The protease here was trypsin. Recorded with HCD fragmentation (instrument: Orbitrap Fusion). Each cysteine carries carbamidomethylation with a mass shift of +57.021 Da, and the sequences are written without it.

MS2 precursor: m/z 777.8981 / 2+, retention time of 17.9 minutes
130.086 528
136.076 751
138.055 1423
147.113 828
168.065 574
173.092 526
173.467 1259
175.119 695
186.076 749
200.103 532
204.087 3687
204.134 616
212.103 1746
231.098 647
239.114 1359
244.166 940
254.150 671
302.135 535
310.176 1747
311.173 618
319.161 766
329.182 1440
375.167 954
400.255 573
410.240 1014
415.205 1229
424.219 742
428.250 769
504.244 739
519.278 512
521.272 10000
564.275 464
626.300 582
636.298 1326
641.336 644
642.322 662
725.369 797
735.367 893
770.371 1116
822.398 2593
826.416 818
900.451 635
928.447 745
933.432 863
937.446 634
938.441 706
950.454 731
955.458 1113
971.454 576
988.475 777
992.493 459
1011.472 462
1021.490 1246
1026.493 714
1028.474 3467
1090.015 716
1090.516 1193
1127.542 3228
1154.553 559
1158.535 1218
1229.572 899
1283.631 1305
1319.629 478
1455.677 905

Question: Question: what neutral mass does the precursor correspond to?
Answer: Subtract 1.00728 from the m/z and multiply the result by 2: 1553.782 Da.

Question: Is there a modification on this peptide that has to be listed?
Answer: None to report.

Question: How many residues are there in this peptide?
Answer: Residues: 15.

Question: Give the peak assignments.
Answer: 175.119 (y1 +R) | 641.336 (y5) | 971.454 (y8 +NSE) | 1028.474 (y9 +G) | 1127.542 (y10 +V) | 564.275 (y10^2) | 1283.631 (y12 +GV) | 642.322 (y12^2) | 173.092 (b2 +AT) | 329.182 (b4 +VG) | 428.250 (b5 +V) | 254.150 (b3-H2O) | 311.173 (b4-H2O) | 410.240 (b5-H2O) | 244.166 (a3) | 400.255 (a5)

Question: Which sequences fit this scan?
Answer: ATVGVVGNSEHSLER (very high, 99%)